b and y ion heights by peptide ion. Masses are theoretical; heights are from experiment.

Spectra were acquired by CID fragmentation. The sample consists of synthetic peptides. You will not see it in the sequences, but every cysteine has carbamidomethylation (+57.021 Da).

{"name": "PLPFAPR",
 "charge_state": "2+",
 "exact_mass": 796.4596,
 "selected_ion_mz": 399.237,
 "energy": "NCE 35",
 "mz_values": [211.144,294.169,343.209,350.711,490.277,587.330],
 "intensity_values": [35,73,2,3,2,100],
 "annotation": ["b2","y5++","y3","y6++","y4","y5"]}

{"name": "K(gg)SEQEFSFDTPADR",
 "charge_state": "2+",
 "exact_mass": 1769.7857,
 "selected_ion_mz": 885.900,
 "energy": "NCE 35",
 "mz_values": [290.146,330.177,361.183,411.193,458.236,459.220,559.283,587.278,592.765,657.286,674.310,705.812,716.321,721.315,798.844,821.379,863.389,908.411,950.421,1055.479,1097.490,1184.522,1212.517,1312.580,1313.564,1410.617,1441.623,1481.654,1528.655,1596.681],
 "intensity_values": [2,8,3,1,85,17,100,14,1,5,46,2,25,2,2,46,45,76,22,66,26,42,60,22,63,2,26,3,8,15],
 "annotation": ["y2","b2","y3","y7++","y4","b3","y5","b4","y10++","b10++","y6","b11++","b5","y12++","b13++","y7","b6","y8","b7","y9","b8","y10","b9","y11","b10","b11","y12","b12","y13","b13"]}

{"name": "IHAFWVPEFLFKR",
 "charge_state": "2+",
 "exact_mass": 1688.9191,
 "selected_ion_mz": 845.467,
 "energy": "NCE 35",
 "mz_values": [251.150,322.187,450.282,468.769,469.256,518.303,563.366,564.287,611.343,620.829,655.335,684.877,694.364,710.435,720.395,754.404,758.411,788.925,936.530,980.499,1035.599,1127.567,1221.678,1240.651,1368.746,1387.720,1439.783,1515.815],
 "intensity_values": [6,16,2,3,9,2,3,1,4,1,18,3,2,43,17,55,2,22,100,2,43,1,35,2,26,2,34,4],
 "annotation": ["b2","b3","y3","y7++","b4","y8++","y4","b9++","y9++","b10++","b5","y10++","b11++","y5","y11++","b6","b12++","y12++","y7","b8","y8","b9","y9","b10","y10","b11","y11","b12"]}

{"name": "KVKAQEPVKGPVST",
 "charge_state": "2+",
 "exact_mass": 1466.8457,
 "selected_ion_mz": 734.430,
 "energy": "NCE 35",
 "mz_values": [228.171,356.266,392.732,403.219,427.303,457.253,460.240,504.814,521.282,533.324,555.361,581.851,588.335,620.848,631.385,670.383,674.901,684.404,687.404,781.457,784.456,880.525,913.499,1008.620,1041.557,1065.641,1112.595,1240.690,1261.763,1339.758],
 "intensity_values": [4,9,3,6,4,5,18,3,2,2,12,3,34,57,100,33,94,66,5,5,64,38,17,63,9,15,42,7,2,3],
 "annotation": ["b2","b3","y8++","y4","b4","y9++","y5","b9++","y10++","b10++","b5","b11++","y6","y12++","b12++","y13++","b13++","b6","y7","b7","y8","b8","y9","b9","y10","b10","y11","y12","b12","y13"]}